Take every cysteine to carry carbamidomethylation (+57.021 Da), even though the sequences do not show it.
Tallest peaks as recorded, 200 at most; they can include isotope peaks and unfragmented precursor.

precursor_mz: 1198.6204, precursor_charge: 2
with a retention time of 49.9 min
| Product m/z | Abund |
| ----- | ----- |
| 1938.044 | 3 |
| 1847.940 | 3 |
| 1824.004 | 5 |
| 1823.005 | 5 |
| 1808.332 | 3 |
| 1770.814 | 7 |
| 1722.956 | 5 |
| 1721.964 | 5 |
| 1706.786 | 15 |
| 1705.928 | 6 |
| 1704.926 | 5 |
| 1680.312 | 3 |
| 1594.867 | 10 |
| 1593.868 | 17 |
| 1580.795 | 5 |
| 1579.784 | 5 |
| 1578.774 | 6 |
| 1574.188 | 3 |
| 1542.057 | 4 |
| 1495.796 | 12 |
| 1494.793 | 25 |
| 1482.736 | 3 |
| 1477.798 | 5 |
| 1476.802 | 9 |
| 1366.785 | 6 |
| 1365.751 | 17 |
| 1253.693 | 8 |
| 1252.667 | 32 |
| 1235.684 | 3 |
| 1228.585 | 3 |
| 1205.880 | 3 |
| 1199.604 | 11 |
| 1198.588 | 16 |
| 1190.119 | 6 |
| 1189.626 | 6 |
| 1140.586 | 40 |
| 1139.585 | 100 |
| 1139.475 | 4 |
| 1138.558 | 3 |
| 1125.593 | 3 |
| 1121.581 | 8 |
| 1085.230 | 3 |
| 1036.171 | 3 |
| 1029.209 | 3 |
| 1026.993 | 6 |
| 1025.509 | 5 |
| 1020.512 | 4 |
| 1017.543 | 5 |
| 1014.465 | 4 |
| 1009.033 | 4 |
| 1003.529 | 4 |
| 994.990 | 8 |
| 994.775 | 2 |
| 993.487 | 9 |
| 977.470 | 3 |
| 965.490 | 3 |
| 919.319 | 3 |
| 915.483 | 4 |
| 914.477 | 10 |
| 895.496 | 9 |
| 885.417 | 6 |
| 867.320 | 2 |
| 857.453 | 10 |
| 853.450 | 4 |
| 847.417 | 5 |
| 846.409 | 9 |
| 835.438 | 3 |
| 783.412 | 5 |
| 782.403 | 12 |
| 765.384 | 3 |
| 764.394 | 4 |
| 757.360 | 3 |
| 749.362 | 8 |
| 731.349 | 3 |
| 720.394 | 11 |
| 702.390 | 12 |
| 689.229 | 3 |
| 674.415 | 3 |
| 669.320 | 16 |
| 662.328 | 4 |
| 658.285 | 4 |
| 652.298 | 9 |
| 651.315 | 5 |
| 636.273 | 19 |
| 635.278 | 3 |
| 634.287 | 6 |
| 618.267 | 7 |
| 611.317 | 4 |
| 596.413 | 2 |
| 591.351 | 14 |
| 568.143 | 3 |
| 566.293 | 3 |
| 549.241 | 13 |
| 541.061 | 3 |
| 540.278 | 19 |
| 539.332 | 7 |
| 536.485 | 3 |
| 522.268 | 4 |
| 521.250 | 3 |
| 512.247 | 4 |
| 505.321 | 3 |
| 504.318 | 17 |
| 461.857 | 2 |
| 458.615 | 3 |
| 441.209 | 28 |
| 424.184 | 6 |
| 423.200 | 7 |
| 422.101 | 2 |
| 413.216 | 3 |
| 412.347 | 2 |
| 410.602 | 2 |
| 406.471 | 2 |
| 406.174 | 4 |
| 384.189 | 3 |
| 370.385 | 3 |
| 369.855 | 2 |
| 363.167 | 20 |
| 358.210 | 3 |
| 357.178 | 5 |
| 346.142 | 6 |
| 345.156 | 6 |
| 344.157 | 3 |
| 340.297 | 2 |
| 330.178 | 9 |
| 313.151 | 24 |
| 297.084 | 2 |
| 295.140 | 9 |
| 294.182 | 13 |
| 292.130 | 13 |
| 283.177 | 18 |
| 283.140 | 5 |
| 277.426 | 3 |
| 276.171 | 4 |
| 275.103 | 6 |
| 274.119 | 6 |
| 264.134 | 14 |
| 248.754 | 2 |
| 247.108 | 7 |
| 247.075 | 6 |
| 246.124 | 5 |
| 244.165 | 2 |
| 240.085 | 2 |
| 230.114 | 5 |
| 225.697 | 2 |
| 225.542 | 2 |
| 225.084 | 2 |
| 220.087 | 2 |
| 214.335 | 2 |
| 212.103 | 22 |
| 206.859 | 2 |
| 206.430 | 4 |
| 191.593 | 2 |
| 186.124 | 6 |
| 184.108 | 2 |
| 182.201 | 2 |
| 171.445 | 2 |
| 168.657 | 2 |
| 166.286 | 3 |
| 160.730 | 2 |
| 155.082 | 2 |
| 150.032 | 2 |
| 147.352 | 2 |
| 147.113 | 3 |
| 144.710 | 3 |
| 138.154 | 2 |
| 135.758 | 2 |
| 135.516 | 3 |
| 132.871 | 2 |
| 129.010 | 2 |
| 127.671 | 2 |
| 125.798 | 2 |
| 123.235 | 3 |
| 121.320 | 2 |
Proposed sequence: QYAPNTQVEILPQGHESPIFK, confident, 99%
Calculated mass: 2395.2172 Da; Backbone bonds with an ion: 14 of 20; Observed mass: 2395.226 Da; Order not fixed by the main ion series: Q1-Y2, P4-Q7, P12-Q13, P18-I19
Fragment matches: y1 at 147.113, int(PN-CO) at 184.108, int(PN) at 212.103, int(TQ) at 230.114, a2 at 264.134, b2-H2O at 274.119, b2-NH3 at 275.103, y2-H2O at 276.171, int(APN) at 283.140, b2 at 292.130, y2 at 294.182, int(PNT-H2O) at 295.140, int(PNT) at 313.151, int(NTQ) at 344.157, b3-H2O at 345.156, b3-NH3 at 346.142, int(QVE) at 357.178, int(PIF) at 358.210, b3 at 363.167, int(APNT) at 384.189, int(PNTQ) at 441.209, y4 at 504.318, y4 iso1 at 505.321, int(PNTQV) at 540.278, int(PQGHE) at 549.241, y5 at 591.351, int(PQGHES) at 636.273, b6-NH3 at 658.285, int(PNTQVE) at 669.320, y6-H2O at 702.390, y6 at 720.394, y7 at 857.453, b8-NH3 at 885.417, y8 at 914.477, y8 iso1 at 915.483, y18-NH3++ at 1009.033, y18++ at 1017.543, y9-NH3 at 1025.509, y10-H2O at 1121.581, y20-H2O++ at 1125.593, y10 at 1139.585, y10 iso1 at 1140.586, y11 at 1252.667, y12 at 1365.751, y13 at 1494.793, y13 iso1 at 1495.796, y14 at 1593.868, y14 iso1 at 1594.867

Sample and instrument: Derived from Homo sapiens. Conditions of this sample: clinical group: histologically normal; time: adult; material: monocytes; extract: basic reversed-phase peptide fractionation; method: basic reversed-phase fractionation, LTQ Orbitrap Elite; fraction: 15. Peptides were fragmented with HCD.